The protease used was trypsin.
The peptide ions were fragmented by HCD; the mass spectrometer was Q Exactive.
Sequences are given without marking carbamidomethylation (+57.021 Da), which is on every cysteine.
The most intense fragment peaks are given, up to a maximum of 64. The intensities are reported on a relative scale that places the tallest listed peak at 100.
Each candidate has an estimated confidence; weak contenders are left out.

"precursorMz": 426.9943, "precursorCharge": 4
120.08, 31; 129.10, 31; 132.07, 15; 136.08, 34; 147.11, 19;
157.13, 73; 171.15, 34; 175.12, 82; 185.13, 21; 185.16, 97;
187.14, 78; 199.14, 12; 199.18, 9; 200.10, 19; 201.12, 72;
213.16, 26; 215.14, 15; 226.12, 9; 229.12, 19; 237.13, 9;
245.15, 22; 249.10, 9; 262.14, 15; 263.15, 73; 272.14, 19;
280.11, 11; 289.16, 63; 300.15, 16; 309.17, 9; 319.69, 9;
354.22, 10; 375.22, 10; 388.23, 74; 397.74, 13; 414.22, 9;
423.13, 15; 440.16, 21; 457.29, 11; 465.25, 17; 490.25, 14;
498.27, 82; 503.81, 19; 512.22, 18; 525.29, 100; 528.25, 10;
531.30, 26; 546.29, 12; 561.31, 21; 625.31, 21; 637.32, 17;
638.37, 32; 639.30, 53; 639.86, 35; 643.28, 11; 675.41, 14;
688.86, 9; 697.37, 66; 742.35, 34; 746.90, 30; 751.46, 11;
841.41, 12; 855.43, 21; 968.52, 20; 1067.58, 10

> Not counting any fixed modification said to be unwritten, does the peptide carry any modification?
Negative.

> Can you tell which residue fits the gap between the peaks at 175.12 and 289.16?
gap=114.04; residue=asparagine (N); residue mass=114.04

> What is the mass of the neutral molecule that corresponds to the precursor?
The value is 1703.948 Da, the product of (m/z − 1.00728) and 4.

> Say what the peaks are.
175.12 y1 +R, 289.16 y2 +N, 388.23 y3 +V, 525.29 y4 +H, 263.15 y4(2+), 638.37 y5 +L, 319.69 y5(2+), 751.46 y6 +L, 639.86 y10(2+), 697.37 y11(2+) +D, 465.25 y11(3+), 746.90 y12(2+) +V, 498.27 y12(3+), 531.30 y13(3+) +V, 213.16 b2 +IV, 1067.58 b9, 272.14 y2-NH3, 688.86 y11-NH3(2+), 185.16 a2, 171.15 int VV-CO, 199.14 int VV, 237.13 int HV, 528.25 int NRQE

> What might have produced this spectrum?
IVVDNRQELLHVNR
Conf.: 99%

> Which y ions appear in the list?
y1, y2, y3, y4, y5, y6, y10, y11, y12 and y13.

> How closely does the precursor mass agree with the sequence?
Taking 426.9931 as the calculated m/z, the error equals +2.9 ppm.